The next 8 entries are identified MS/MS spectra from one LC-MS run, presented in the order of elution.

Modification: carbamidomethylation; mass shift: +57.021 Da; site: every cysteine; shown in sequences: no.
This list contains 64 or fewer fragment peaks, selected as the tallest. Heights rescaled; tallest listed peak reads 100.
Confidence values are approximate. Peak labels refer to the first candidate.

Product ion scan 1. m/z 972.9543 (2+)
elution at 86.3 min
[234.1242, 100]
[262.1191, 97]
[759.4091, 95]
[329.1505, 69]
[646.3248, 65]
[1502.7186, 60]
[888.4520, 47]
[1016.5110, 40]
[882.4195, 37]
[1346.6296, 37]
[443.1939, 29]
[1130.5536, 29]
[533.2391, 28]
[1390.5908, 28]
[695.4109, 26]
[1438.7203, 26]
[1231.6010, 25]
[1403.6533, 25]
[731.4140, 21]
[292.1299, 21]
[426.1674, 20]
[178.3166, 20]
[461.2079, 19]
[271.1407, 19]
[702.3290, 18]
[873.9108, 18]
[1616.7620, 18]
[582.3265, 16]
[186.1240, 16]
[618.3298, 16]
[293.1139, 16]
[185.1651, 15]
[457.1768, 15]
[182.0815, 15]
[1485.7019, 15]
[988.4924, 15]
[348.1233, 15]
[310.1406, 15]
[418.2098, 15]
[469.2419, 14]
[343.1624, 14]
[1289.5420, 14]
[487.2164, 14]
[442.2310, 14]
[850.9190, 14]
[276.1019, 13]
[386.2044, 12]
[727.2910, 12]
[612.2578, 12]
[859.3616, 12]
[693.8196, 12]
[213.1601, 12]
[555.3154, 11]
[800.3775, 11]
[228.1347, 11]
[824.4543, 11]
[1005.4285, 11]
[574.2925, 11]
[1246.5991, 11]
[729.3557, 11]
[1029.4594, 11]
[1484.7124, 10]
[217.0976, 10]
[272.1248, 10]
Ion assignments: y1 at 182.08, b2 at 186.12, int. NF-CO at 234.12, int. NF at 262.12, int. GVN at 271.14, int. DGV at 272.12, y2 at 329.15, int. AEM[+15.9949] at 348.12, b4 at 386.20, int. GVNF at 418.21, y3-NH3 at 426.17, y3 at 443.19, int. AEM[+15.9949]I at 461.21, b5-CH4SO at 469.24, b5 at 533.24, b6-CH4SO at 582.33, a6 at 618.33, b6 at 646.32, b13-NH3²⁺ at 693.82, b7-CH4SO at 695.41, b13²⁺ at 702.33, a7 at 731.41, b7 at 759.41, b15-NH3²⁺ at 800.38, b8-CH4SO at 824.45, b16-NH3²⁺ at 873.91, b16²⁺ at 882.42, b8 at 888.45, b9 at 1016.51, b10 at 1130.55, b11 at 1231.60, b12 at 1346.63, b13 at 1403.65, b14-CH4SO at 1438.72, b14-H2O at 1484.71, b14-NH3 at 1485.70, b14 at 1502.72, b15 at 1616.76
Peptide candidates:
1) GKAEM[+15.9949]IIEQNTDGVNFY (secure, 99%)
Error: +0.3 ppm; Matched intensity: 76%; Neutral mass: 1943.894 Da

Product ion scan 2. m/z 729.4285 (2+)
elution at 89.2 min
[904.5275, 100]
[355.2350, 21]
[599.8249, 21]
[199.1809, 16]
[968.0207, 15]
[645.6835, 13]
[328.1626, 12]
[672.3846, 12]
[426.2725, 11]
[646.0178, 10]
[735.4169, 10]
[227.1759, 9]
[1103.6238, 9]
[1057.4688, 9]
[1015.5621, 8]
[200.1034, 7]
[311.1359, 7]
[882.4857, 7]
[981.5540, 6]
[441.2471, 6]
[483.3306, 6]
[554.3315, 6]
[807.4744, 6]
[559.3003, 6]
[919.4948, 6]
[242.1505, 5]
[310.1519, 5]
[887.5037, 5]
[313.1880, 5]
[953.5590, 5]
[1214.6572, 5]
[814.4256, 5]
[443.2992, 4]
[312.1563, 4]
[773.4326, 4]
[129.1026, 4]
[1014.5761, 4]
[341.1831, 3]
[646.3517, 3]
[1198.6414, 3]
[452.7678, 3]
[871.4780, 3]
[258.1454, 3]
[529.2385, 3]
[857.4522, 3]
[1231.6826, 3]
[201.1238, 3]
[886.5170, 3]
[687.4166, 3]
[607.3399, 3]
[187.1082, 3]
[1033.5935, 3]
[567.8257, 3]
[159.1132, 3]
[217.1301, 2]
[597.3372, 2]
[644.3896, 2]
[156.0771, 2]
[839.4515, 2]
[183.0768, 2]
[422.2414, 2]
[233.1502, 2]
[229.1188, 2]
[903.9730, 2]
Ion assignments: a2 at 199.18, int. QA at 200.10, b2 at 227.18, y2 at 233.15, int. IQ at 242.15, int. IQA at 313.19, int. QAQ at 328.16, b3 at 355.24, int. PPLN at 422.24, b4 at 426.27, int. IQAQ at 441.25, y8²⁺ at 452.77, b5 at 554.33, int. PPLNH at 559.30, y5 at 597.34, y11-H2O²⁺ at 607.34, int. PPLNHI at 672.38, y7 at 807.47, y8-H2O at 886.52, y8-NH3 at 887.50, y8 at 904.53, y9-H2O at 1014.58, y9-NH3 at 1015.56, y10 at 1103.62, y11-NH3 at 1214.66, y11 at 1231.68
Peptide candidates:
1) IIQAQPPLNHITL (secure, 99%)
Error: +1.5 ppm; Matched intensity: 58%; Neutral mass: 1456.842 Da

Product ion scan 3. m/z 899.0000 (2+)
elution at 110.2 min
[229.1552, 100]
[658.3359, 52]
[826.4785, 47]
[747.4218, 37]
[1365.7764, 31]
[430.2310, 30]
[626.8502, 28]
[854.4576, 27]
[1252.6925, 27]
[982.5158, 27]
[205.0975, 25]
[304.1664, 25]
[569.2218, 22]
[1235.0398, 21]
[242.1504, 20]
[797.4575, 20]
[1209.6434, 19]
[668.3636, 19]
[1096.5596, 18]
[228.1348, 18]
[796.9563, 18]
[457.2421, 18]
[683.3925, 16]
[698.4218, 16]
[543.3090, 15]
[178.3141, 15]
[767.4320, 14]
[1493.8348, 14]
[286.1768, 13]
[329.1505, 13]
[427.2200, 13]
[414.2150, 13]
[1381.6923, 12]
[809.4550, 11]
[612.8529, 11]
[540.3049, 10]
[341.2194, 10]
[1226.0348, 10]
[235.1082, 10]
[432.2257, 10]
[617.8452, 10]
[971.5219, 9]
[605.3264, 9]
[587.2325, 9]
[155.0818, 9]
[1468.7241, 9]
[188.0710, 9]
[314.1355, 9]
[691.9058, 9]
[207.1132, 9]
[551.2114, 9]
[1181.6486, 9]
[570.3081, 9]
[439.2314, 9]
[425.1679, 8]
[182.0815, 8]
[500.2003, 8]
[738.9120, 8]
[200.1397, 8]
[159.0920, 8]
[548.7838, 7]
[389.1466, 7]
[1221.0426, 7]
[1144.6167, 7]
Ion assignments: imm W at 159.09, y1 at 205.10, y2 at 304.17, int. PDT at 314.14, int. IQV at 341.22, y3-H2O at 414.22, int. PDTI at 427.22, y3 at 432.23, b4-H2O at 439.23, b4 at 457.24, int. PDTII at 540.30, b10²⁺ at 570.31, b11-H2O²⁺ at 617.85, b11²⁺ at 626.85, int. PDTIIQ at 668.36, b12²⁺ at 683.39, b6 at 698.42, b13-NH3²⁺ at 738.91, b13²⁺ at 747.42, b14²⁺ at 796.96, b14²⁺+i at 797.46, b7-NH3 at 809.46, b7 at 826.48, y8 at 971.52, b11 at 1252.69, b12 at 1365.78, b13 at 1493.83
Peptide candidates:
1) DNKVKIQPDTIIQVW (secure, 99%)
Error: +1.2 ppm; Matched intensity: 43%; Neutral mass: 1795.985 Da
Another precursor seems to contribute: GRVMVDPVQNLGDSFY/2 at m/z 898.94, with y1 at 182.08, y2 at 329.15, b5 at 543.31, b6 at 658.34, b8 at 854.46, b9 at 982.52, b10 at 1096.56, b11 at 1209.64, b13 at 1381.69, b14 at 1468.72

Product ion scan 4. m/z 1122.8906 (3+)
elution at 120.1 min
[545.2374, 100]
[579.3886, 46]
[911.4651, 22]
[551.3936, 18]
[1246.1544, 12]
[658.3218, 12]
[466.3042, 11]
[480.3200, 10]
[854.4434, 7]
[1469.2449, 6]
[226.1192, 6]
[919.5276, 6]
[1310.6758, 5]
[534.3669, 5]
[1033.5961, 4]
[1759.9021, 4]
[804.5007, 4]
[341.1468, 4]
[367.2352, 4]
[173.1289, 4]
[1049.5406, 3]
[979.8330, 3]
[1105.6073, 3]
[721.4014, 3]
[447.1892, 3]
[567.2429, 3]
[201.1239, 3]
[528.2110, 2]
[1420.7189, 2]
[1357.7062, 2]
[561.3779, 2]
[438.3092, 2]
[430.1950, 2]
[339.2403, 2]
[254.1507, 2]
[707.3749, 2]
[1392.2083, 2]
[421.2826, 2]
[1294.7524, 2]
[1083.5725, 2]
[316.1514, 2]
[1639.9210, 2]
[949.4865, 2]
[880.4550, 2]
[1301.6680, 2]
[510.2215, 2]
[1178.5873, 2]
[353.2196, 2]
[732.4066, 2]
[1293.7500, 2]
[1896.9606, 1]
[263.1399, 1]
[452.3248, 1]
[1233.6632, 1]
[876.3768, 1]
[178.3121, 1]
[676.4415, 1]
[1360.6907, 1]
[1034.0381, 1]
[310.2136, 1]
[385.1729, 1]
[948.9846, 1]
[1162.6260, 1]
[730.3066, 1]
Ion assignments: a2 at 173.13, b2 at 201.12, b3 at 316.15, b4 at 430.20, b5-NH3 at 510.22, b6-NH3 at 567.24, y6 at 721.40, b7-NH3 at 730.31, b8 at 876.38, y18²⁺ at 880.46, y19²⁺ at 948.98, y19²⁺+i at 949.49, y21²⁺ at 1034.04, y10 at 1049.54, y22²⁺ at 1083.57, y11 at 1162.63, y12 at 1233.66, y25²⁺ at 1246.15, y26-H2O²⁺ at 1301.67, y26²⁺ at 1310.68, y27²⁺ at 1392.21, y28²⁺ at 1420.72, y29²⁺ at 1469.24, y18 at 1759.90, y19 at 1896.96
Peptide candidates:
1) SIDNPGYEPEVVAVHPGGDTVAIGGVDGNVRLY (probable, 90%)
Error: -0.8 ppm; Matched intensity: 18%; Neutral mass: 3365.650 Da

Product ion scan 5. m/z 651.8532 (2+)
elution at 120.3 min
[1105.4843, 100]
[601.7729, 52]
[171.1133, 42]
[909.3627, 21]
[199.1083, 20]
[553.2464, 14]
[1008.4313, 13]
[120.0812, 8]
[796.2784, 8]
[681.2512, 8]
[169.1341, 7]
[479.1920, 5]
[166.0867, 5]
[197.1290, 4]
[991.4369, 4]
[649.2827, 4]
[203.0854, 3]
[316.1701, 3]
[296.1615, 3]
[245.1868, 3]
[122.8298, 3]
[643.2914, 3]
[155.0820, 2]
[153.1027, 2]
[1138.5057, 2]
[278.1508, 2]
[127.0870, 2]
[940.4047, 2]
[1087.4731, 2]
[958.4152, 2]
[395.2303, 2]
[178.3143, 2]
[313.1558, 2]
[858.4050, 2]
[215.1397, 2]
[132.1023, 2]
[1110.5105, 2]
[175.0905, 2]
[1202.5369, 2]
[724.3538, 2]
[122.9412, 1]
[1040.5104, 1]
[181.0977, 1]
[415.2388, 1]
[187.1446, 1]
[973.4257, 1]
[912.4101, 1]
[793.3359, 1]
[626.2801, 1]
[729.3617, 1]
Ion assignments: y1 at 132.10, a2 at 175.09, b2 at 203.09, y2 at 245.19, b3 at 316.17, b4 at 415.24, b7 at 729.36, b8 at 858.41, b10-H2O at 1040.51
Peptide candidates:
1) AMIVQGEEVTLL (probable, 90%)
Error: +1.3 ppm; Matched intensity: 5%; Neutral mass: 1301.692 Da

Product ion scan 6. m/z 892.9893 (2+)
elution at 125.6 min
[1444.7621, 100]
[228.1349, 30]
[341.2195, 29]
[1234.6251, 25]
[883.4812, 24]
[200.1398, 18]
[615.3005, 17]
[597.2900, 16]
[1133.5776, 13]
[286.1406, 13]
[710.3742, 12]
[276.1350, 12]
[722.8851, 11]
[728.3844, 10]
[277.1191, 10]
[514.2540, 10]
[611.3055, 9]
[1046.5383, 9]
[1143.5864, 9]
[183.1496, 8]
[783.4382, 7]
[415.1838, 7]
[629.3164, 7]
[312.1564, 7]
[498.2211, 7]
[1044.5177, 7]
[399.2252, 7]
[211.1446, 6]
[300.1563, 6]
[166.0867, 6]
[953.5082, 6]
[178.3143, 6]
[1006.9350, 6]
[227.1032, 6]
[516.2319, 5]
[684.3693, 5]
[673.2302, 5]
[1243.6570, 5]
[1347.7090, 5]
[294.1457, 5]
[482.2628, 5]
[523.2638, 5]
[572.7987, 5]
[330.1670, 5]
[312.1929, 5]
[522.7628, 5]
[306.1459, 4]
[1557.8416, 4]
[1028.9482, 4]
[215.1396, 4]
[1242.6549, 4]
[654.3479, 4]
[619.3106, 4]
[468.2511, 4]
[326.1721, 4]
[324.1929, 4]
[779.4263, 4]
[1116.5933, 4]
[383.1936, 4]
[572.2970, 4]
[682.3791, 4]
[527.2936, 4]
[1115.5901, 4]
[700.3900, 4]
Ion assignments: int. LP-CO at 183.15, a2 at 200.14, int. LP at 211.14, int. IT at 215.14, b2 at 228.13, y2 at 306.15, int. PIT at 312.19, b3-NH3 at 324.19, b3 at 341.22, int. PITS at 399.23, b12-NH3²⁺ at 682.38, y12²⁺ at 722.89, y13²⁺ at 779.43, y7 at 883.48, y8 at 1046.54, y9 at 1133.58, y10 at 1234.63, y11 at 1347.71, y12 at 1444.76, y13 at 1557.84
Peptide candidates:
1) NLLPITSYPRPQVTW (secure, 99%)
Error: +1.1 ppm; Matched intensity: 52%; Neutral mass: 1783.964 Da

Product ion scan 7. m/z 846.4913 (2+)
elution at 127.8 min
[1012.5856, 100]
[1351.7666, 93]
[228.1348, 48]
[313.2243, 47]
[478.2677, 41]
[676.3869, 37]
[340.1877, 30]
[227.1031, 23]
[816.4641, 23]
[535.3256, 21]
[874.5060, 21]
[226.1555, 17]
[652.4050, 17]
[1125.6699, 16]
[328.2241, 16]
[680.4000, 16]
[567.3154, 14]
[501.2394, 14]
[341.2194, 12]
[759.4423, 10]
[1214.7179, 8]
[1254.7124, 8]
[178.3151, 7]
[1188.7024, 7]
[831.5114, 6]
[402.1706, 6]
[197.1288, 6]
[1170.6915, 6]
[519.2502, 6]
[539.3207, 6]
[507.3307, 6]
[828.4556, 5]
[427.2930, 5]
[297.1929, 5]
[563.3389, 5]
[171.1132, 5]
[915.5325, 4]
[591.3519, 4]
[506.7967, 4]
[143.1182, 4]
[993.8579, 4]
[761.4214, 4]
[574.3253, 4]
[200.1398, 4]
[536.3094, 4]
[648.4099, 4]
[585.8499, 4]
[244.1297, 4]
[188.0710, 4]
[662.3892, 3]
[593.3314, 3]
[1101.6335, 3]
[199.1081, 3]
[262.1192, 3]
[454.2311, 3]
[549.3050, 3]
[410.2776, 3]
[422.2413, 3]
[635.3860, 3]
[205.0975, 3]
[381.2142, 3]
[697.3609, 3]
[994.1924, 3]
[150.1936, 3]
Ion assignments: a2 at 143.12, b2 at 171.11, int. PV at 197.13, int. PE-CO at 199.11, a3 at 200.14, int. PK at 226.16, int. PE at 227.10, b3 at 228.13, int. PKA at 297.19, a4 at 313.22, int. LPE at 340.19, b4 at 341.22, y3 at 381.21, int. ALPK at 410.28, int. PVGPA at 422.24, y4 at 478.27, y10²⁺ at 506.80, int. PALPK at 507.33, int. PVGPAL at 535.33, int. PELPV at 536.31, a6 at 539.32, b6-H2O at 549.31, y11²⁺ at 563.34, b6 at 567.32, y5-NH3 at 574.33, y5 at 591.35, int. PELPVG at 593.33, a7 at 652.41, y6 at 662.39, y13²⁺ at 676.39, b7 at 680.40, y7 at 759.44, y8 at 816.46, y9 at 915.53, y10 at 1012.59, b12 at 1101.63, y11 at 1125.67, b13 at 1214.72, y12 at 1254.71, y13 at 1351.77
Peptide candidates:
1) LGGLPELPVGPALPKAY (secure, 99%)
Error: +1.3 ppm; Matched intensity: 82%; Neutral mass: 1690.968 Da

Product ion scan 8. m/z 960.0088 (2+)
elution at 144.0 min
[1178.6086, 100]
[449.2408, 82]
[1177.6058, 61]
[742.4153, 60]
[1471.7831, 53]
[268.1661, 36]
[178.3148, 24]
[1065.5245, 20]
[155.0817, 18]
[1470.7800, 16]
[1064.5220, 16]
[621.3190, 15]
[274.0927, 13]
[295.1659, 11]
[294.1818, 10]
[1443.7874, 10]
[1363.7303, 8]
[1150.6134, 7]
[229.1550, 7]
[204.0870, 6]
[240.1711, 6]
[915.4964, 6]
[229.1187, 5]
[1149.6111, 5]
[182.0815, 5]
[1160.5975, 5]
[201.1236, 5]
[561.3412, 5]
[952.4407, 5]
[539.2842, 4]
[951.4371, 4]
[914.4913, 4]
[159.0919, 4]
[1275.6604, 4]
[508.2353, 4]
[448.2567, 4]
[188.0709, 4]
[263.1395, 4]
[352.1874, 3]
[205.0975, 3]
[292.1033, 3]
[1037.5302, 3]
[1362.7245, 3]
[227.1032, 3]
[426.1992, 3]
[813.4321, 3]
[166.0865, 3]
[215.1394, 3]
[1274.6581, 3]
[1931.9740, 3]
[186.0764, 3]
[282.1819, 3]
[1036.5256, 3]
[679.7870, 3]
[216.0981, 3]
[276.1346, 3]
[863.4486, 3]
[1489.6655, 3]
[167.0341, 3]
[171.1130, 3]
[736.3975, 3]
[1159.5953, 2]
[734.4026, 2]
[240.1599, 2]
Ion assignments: y1 at 182.08, b3 at 216.10, int. PGL at 268.17, int. PPV at 294.18, y2 at 295.17, y3 at 352.19, b5-H2O at 426.20, int. PPVPG at 448.26, y4 at 449.24, int. LPCH at 508.24, b6-H2O at 539.28, int. PPVPGL at 561.34, int. PCHLL at 621.32, y7 at 742.42, b9 at 951.44, b9+i at 952.44, a10 at 1036.53, a10+i at 1037.53, b10 at 1064.52, b10+i at 1065.52, a11 at 1149.61, a11+i at 1150.61, b11-H2O at 1159.60, b11 at 1177.61, b12 at 1274.66, b12+i at 1275.66, y12 at 1362.72, b14 at 1470.78
Peptide candidates:
1) GGTVELPCHLLPPVPGLY (secure, 99%)
Error: +0.4 ppm; Matched intensity: 54%; Neutral mass: 1918.003 Da

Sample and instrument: This one is from Homo sapiens. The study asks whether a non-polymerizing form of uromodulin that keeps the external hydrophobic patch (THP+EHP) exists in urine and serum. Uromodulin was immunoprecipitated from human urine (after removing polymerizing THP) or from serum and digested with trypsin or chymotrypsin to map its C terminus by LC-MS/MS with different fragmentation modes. Recorded for this sample: method: Orbitrap Fusion Lumos, chymotrypsin digest, EThcD. Cleaved with chymotrypsin. The fragmentation method was HCD.